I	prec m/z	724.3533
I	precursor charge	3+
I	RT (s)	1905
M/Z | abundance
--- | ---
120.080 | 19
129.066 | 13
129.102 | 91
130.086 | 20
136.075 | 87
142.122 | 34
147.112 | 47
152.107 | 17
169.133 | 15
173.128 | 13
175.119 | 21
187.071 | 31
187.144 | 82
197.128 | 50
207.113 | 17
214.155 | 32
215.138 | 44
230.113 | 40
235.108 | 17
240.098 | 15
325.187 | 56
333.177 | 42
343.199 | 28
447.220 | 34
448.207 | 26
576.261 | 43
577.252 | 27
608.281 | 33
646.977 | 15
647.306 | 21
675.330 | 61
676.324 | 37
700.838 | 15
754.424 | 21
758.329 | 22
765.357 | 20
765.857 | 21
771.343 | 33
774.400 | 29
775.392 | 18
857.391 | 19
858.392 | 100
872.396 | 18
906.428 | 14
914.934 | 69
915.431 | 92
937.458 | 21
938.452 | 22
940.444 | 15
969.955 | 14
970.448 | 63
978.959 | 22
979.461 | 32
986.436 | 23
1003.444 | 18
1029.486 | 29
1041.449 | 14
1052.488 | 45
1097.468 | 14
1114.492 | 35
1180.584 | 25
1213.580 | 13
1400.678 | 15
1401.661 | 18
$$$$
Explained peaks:
129.102 y1-H2O
130.086 y1-NH3
136.075 immonium Y
147.112 y1
187.071 int GE
187.144 a2
197.128 b2-H2O
215.138 b2
230.113 int TQ
325.187 b3-H2O
333.177 y3
343.199 b3
447.220 y4
576.261 y5
675.330 y6
700.838 y12++
765.357 y13++
765.857 y13++ iso1
774.400 y7
858.392 y15++
906.428 y16-NH3++
914.934 y16++
915.431 y16++ iso1
937.458 y8
969.955 y17-H2O++
970.448 y17-NH3++
978.959 y17++
979.461 y17++ iso1
1029.486 y18++
1052.488 y9
1180.584 y10
1400.678 y12
Call: LTQLGEEGYKDYVVENGEK, 0.99
PTMs: none
Formula: C95H147N23O35
Explained intensity: 67%
Order not fixed by the main ion series: G5-E6, G8-Y9, G17-E18

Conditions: Protease used: trypsin. Instrument used: Q Exactive HF. Fragmentation used: HCD.